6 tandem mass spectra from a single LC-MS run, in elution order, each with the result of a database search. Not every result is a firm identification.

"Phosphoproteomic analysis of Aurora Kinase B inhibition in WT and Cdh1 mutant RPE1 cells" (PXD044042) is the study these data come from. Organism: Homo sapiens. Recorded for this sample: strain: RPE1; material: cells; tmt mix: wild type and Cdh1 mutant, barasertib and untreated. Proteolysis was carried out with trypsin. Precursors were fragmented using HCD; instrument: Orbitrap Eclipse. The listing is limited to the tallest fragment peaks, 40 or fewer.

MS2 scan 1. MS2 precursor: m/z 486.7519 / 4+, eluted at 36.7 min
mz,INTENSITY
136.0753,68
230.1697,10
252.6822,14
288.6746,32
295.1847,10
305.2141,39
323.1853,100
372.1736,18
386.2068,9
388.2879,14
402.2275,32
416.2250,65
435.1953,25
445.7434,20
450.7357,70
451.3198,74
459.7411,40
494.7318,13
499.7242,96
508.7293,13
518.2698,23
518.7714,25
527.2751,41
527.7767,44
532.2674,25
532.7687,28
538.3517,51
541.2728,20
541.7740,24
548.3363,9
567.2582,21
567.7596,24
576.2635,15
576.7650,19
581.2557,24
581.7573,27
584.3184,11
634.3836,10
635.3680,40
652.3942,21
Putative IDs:
- [TMTpro]-RDS[Phospho]WSYINSK[TMTpro] (confident)
PTMs: a TMTpro tag on the N-terminus, phosphorylation on S3 and a TMTpro tag on K10
Monoisotopic mass: 1942.9799 Da
Bond coverage: 6 of 9
Species: Homo sapiens
Residues whose order the peaks leave open: R1-D2, W4-S5, Y6-I7
Identified fragments:
323.1853	b(3)-H3PO4++
499.7242	b(5)-H2O++
451.3198	y(1)
136.0753	imm Y
416.2250	b(4)-H3PO4++
538.3517	y(2)
459.7411	b(5)-H3PO4++
635.3680	y(3)-NH3
305.2141	whole tag
288.6746	b(2)++
581.7573	b(6)-H2O++ isotope
581.2557	b(6)-H2O++
541.7740	b(6)-H3PO4++ isotope
652.3942	y(3)
541.2728	b(6)-H3PO4++
372.1736	b(3)++
508.7293	b(5)++
634.3836	y(3)-H2O

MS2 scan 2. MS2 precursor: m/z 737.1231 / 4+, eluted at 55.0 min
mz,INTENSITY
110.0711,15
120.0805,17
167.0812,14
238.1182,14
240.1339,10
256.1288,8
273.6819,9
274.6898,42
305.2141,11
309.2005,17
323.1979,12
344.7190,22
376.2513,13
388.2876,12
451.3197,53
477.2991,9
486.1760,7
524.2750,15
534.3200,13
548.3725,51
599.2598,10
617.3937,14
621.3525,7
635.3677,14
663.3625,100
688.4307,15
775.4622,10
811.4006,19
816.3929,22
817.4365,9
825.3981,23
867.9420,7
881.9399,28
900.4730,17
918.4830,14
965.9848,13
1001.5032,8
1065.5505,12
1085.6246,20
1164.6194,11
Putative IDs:
- [TMTpro]-ATGEPGTFVC[Carbamidomethyl]TSHLPAAASAS[Phospho]PK[TMTpro] (confident)
PTMs: a TMTpro tag on the N-terminus, carbamidomethylation on C10, phosphorylation on S21 and a TMTpro tag on K23
Monoisotopic mass: 2944.4651 Da
Bond coverage: 14 of 22
Species: Homo sapiens
Residues whose order the peaks leave open: P5-G6, C10-H13, P15-A16, A18-S21
Identified fragments:
663.3625	b(4)
451.3197	y(1)
548.3725	y(2)
274.6898	y(2)++
881.9399	b(14)++
825.3981	b(13)++
344.7190	y(4)-H3PO4++
816.3929	b(13)-H2O++
1085.6246	y(9)-H3PO4
309.2005	y(3)-H3PO4++
120.0805	imm F
900.4730	b(7)-H2O
688.4307	y(4)-H3PO4
110.0711	imm H
635.3677	a(4)
238.1182	int. PGT-H2O
918.4830	b(7)
617.3937	y(3)-H3PO4
965.9848	b(16)++
534.3200	b(3)
376.2513	b(1)
1065.5505	b(8)
1164.6194	b(9)
305.2141	whole tag
775.4622	y(5)-H3PO4
240.1339	int. PAA
817.4365	b(6)
477.2991	b(2)
256.1288	int. PGT
1001.5032	b(17)++
486.1760	int. C[Carbamidomethyl]TSH

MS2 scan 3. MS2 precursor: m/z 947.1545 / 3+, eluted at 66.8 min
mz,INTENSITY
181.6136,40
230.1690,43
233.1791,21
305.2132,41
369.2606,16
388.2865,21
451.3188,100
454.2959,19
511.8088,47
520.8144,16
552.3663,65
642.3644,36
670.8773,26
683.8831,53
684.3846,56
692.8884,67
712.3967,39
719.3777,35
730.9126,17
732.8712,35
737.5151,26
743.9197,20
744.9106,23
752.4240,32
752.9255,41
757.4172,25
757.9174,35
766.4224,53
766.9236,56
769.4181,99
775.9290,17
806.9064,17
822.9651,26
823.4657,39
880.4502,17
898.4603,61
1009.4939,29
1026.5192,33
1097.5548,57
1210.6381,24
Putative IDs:
- [TMTpro]-K[TMTpro]TS[Phospho]DFNTFLAQEGC[Carbamidomethyl]TK[TMTpro] (fairly confident)
- [TMTpro]-K[TMTpro]T[Phospho]SDFNTFLAQEGC[Carbamidomethyl]TK[TMTpro] (doubtful)
PTMs: a TMTpro tag on the N-terminus, a TMTpro tag on K1, phosphorylation on S3, carbamidomethylation on C14 and a TMTpro tag on K16
Monoisotopic mass: 2838.4445 Da
Bond coverage: 9 of 15
Species: Homo sapiens
Residues whose order the peaks leave open: T2-F8
Identified fragments (top candidate):
451.3188	y(1)
769.4181	y(4)
692.8884	b(7)-H3PO4++
552.3663	y(2)
898.4603	y(5)
1097.5548	y(7)
766.9236	b(8)-H3PO4++ isotope
766.4224	b(8)-H3PO4++
511.8088	b(4)-H3PO4++
305.2132	whole tag
823.4657	b(9)-H3PO4++ isotope
712.3967	y(3)
642.3644	b(6)-H3PO4++
732.8712	b(7)-H2O++
1026.5192	y(6)
1009.4939	y(6)-NH3
737.5151	b(1)
822.9651	b(9)-H3PO4++
1210.6381	y(8)
454.2959	b(3)-H3PO4++
880.4502	y(5)-H2O
369.2606	b(1)++

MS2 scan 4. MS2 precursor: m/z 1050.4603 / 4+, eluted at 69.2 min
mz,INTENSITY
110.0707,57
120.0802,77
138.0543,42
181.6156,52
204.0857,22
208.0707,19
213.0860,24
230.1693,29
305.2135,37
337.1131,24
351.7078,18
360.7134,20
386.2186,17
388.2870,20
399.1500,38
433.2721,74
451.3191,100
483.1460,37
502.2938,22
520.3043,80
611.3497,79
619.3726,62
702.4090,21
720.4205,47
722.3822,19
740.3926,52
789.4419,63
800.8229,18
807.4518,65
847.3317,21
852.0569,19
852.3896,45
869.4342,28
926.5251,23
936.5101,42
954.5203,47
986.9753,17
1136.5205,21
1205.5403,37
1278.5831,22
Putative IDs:
- [TMTpro]-QSVTSFPDADAFHHQVHDDDLLSS[Phospho]S[Phospho]EEEC[Carbamidomethyl]K[TMTpro] (doubtful)
- [TMTpro]-QSVTSFPDADAFHHQVHDDDLLS[Phospho]SS[Phospho]EEEC[Carbamidomethyl]K[TMTpro] (doubtful)
- [TMTpro]-QSVTSFPDADAFHHQVHDDDLLS[Phospho]S[Phospho]SEEEC[Carbamidomethyl]K[TMTpro] (doubtful)
Species: Homo sapiens
Identified fragments (top candidate):
451.3191	y(1)
520.3043	b(2)
611.3497	y(2)
120.0802	imm F
433.2721	b(1)
807.4518	b(5)
789.4419	b(5)-H2O
619.3726	b(3)
110.0707	imm H
740.3926	y(3)
954.5203	b(6)
720.4205	b(4)
852.3896	b(20)+++ isotope
936.5101	b(6)-H2O
399.1500	int. PDAD
305.2135	whole tag
483.1460	int. HDDD
869.4342	y(4)
213.0860	int. PD
926.5251	a(6)
502.2938	b(2)-H2O
702.4090	b(4)-H2O
722.3822	y(3)-H2O
852.0569	b(20)+++
986.9753	b(15)++

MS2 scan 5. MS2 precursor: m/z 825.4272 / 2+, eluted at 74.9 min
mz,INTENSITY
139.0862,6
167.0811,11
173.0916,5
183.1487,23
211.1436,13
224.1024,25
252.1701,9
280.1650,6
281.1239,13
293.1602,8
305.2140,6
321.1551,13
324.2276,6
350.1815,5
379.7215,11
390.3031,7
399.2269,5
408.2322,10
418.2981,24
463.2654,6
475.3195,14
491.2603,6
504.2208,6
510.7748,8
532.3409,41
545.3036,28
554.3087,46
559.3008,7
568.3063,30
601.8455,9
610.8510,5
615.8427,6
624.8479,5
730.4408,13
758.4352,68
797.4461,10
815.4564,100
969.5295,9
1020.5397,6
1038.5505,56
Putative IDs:
- [TMTpro]-LGGPEGPGS[Phospho]PLLAT (confident)
PTMs: a TMTpro tag on the N-terminus and phosphorylation on S9
Monoisotopic mass: 1648.8398 Da
Bond coverage: 6 of 13
Species: Homo sapiens
Residues whose order the peaks leave open: P4-E5, P7-G8, S9-T14
Identified fragments:
815.4564	b(6)
758.4352	b(5)
1038.5505	b(9)-H3PO4
532.3409	b(3)
418.2981	b(1)
183.1487	int. PL-CO
475.3195	b(2)
730.4408	a(5)
211.1436	int. PL
797.4461	b(6)-H2O
969.5295	b(8)
390.3031	a(1)
324.2276	int. PLL
1020.5397	y(11)-H3PO4
305.2140	whole tag
173.0916	y(2)-H2O

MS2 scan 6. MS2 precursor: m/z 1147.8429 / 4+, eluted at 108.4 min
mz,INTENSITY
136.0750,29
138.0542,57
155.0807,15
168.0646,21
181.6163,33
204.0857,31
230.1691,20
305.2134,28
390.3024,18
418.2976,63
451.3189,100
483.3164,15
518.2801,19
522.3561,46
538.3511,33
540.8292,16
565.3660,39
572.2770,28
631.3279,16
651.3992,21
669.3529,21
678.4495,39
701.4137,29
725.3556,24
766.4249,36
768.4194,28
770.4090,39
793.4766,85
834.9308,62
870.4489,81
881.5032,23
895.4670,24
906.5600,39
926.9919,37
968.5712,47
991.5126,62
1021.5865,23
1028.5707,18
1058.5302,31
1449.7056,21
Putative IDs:
- [TMTpro]-K[TMTpro]LDDQSEDEALELEGPLITPGSGSIY[Phospho]SSPGLYSK[TMTpro] (tentative)
- [TMTpro]-K[TMTpro]LDDQSEDEALELEGPLITPGSGSIYSS[Phospho]PGLYSK[TMTpro] (doubtful)
Identified fragments (top candidate):
451.3189	y(1)
870.4489	b(10)++
834.9308	b(9)++
991.5126	b(12)++
968.5712	y(6)
770.4090	b(8)++
926.9919	b(11)++
538.3511	y(2)
701.4137	y(3)
136.0750	imm Y
305.2134	whole tag
540.8292	b(4)++
483.3164	b(3)++